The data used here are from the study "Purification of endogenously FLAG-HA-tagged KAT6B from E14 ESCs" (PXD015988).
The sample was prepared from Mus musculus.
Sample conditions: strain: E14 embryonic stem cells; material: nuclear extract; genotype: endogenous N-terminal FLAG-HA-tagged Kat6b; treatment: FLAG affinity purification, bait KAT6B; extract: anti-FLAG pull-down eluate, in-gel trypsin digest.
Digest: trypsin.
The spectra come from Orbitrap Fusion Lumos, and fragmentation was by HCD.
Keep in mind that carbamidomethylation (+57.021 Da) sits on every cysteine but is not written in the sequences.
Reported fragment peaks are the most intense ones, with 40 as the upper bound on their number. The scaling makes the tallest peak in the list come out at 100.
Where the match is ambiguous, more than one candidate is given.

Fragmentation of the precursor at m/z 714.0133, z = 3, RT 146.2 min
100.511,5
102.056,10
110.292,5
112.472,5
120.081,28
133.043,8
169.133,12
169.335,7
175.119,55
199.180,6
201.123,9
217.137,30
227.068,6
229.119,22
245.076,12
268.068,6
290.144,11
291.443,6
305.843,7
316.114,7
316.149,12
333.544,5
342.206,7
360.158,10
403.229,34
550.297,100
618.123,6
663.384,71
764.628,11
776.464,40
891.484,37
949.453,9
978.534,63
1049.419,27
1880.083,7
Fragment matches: y(1) (175.119), y(2) (290.144), y(3) (403.229), y(4) (550.297), y(5) (663.384), y(6) (776.464), y(7) (891.484), y(8) (978.534), b(9) (1049.419), a(2) (217.137), internal SL (201.123), internal ED-H2O (227.068), internal DL (229.119), internal ED (245.076), internal DEA (316.114), internal LSD (316.149), immonium E (102.056), immonium F (120.081), immonium C(cam) (133.043)
Ranked matches:
  IMCSLEDEALSDLLFLDR (confident, 99%)
Mods: only the fixed ones
Elemental formula: C92H150N22O32S2
Bonds covered: 9 of 17
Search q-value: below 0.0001
Source protein: Telomere-associated protein RIF1 (Rif1, J7I1C3)
Location: 735-752
Organism: Mus musculus
Observed mass: 2139.018 Da